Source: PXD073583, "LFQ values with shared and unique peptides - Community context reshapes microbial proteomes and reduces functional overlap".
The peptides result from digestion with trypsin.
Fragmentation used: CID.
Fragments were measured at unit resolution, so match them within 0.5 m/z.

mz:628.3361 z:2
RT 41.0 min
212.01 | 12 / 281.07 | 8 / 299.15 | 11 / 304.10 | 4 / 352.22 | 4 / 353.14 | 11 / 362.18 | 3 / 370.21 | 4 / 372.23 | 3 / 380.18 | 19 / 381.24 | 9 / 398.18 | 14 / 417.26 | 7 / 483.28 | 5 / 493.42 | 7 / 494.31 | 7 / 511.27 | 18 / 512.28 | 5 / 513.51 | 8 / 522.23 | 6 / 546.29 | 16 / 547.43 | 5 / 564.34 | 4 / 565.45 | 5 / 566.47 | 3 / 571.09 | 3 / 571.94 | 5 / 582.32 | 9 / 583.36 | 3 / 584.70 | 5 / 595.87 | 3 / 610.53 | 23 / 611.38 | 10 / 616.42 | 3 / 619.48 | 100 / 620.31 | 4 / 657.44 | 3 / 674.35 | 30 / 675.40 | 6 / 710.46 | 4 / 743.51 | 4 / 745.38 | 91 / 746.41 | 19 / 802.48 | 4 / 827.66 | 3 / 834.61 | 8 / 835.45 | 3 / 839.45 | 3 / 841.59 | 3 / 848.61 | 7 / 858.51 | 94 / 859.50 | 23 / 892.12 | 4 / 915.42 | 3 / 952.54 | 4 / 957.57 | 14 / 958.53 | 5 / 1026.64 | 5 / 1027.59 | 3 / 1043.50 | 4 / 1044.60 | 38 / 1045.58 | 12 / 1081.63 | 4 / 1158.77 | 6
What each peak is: 304.10 y2 +ER, 417.26 y3 +L, 546.29 y4 +E, 674.35 y5 +Q, 745.38 y6 +A, 858.51 y7 +I, 957.57 y8 +V, 1044.60 y9 +S, 212.01 b2 +PN, 299.15 b3 +S, 398.18 b4 +V, 511.27 b5 +I, 582.32 b6 +A, 710.46 b7 +Q, 839.45 b8 +E, 952.54 b9 +L, 1081.63 b10 +E, 1026.64 y9-H2O, 281.07 b3-H2O, 380.18 b4-H2O, 493.42 b5-H2O, 564.34 b6-H2O, 370.21 a4, 483.28 a5, 619.48 precursor-H2O++, 512.28 b5 13C, 547.43 y4 13C, 583.36 b6 13C, 675.40 y5 13C, 746.41 y6 13C, 859.50 y7 13C, 958.53 y8 13C, 1045.58 y9 13C
First choice: PNSVIAQELER
Confidence in the match: 0.99
Theoretical neutral mass: 1254.6568 Da
Error: +0.7 ppm
Explained intensity: 78%
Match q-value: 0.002
From protein: Dynamin family protein (SAMN02745229_01128, A0A1M5WQX2)
Location: 268-278
Species: Butyrivibrio fibrisolvens
Neutral mass: 1254.658 Da